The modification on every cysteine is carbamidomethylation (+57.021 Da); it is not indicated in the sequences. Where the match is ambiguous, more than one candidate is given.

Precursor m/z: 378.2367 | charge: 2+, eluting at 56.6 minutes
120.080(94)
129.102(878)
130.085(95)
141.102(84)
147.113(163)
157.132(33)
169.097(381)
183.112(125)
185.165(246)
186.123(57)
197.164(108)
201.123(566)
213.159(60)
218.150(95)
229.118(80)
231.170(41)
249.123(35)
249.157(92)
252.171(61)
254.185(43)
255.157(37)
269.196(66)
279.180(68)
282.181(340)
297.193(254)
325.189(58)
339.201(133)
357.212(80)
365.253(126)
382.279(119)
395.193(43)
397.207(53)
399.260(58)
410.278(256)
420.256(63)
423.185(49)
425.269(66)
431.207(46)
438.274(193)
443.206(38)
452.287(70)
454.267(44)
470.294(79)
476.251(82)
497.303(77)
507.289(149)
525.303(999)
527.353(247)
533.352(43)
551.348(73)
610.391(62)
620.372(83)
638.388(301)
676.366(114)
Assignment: DLKPAIV, 0.95
PTMs: none; Chemical formula: C35H62N8O10; Precursor mass error: -0.1 ppm; Matched intensity: 47%; Bond coverage: 5 of 6; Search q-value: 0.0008
Peak assignments:
m/z 201.123: a2+
m/z 213.159: y2-H2O+
m/z 229.118: b2+
m/z 231.170: y2+
m/z 282.181: internal PAI
m/z 297.193: internal KPA
m/z 339.201: b3-H2O+
m/z 357.212: b3+
m/z 399.260: y4+
m/z 410.278: internal LKPA
m/z 454.267: b4+
m/z 507.289: b5-H2O+
m/z 525.303: b5+
m/z 527.353: y5+
m/z 610.391: a6+
m/z 620.372: b6-H2O+
m/z 638.388: b6+

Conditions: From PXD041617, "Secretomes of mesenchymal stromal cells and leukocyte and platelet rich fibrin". The biological material was derived from Homo sapiens. Recorded for this sample: material: L-PRF conditioned medium; extract: conditioned medium, 3 kDa ultrafiltration. The proteins were cleaved with trypsin. Spectra were acquired by HCD fragmentation; the instrument was LTQ Orbitrap Elite.